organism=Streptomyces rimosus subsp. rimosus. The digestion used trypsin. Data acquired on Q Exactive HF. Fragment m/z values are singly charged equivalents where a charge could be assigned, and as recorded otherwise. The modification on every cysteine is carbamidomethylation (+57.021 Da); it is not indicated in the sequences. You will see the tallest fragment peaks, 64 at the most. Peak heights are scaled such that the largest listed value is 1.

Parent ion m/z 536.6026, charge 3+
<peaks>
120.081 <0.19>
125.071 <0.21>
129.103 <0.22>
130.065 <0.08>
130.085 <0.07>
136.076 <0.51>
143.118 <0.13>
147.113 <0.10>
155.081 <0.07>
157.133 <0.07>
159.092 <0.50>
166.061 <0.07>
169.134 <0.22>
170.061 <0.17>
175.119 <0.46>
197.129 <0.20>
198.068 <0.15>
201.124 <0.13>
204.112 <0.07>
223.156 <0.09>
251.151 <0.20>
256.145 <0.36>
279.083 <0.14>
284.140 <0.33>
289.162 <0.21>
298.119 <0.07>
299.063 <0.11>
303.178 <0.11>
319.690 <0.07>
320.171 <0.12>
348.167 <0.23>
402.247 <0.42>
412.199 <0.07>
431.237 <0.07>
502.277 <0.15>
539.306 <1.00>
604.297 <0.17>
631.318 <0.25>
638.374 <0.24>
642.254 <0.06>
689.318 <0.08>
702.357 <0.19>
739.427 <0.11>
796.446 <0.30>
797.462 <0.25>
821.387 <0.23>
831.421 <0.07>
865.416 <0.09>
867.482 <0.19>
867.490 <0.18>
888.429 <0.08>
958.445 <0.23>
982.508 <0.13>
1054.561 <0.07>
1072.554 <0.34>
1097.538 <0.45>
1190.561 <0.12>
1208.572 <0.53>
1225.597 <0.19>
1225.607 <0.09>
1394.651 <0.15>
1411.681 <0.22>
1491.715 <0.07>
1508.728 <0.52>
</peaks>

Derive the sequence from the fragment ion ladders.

In neutral form, the 3+ precursor at m/z 536.6026 has a mass of 1606.786 Da.

Start at 19.018 (water plus a proton) and follow the y series from the C-terminus:
y1 175.119: +156.101 = R
y2 289.162: +114.043 = N
y3 402.247: +113.085 = L/I
y4 539.306: +137.059 = H
y5 638.374: +99.068 = V
y6 739.427: +101.053 = T
y7 796.446: +57.019 = G
y8 867.482: +71.036 = A
y9 982.508: +115.026 = D
y10 1097.538: +115.030 = D
y11 1225.597: +128.059 = Q
y12 1411.681: +186.084 = W
y13 1508.728: +97.047 = P
From the final y ion to the whole peptide (MH+): 99.07 = V

For the matched peptide, VPWQDDAGTVHINR, the calculated mass is 1606.785 Da. The mass differences alone cannot distinguish L from I.

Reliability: 0.99
Fragment annotation:
mz,ion
159.09,Imm-W
169.13,a2
175.12,y1
197.13,b2
201.12,int(TV)
223.16,int(HI-CO)
251.15,int(HI)
256.15,int(PW-CO)
284.14,int(PW)
289.16,y2
319.69,y5^2
402.25,y3
412.20,int(PWQ)
539.31,y4
604.30,y11-H2O^2
638.37,y5
642.25,int(PWQDD)
739.43,y6
796.45,y7
867.48,y8
982.51,y9
1097.54,y10
1208.57,y11-NH3
1225.60,y11
1394.65,y12-NH3
1411.68,y12
1508.73,y13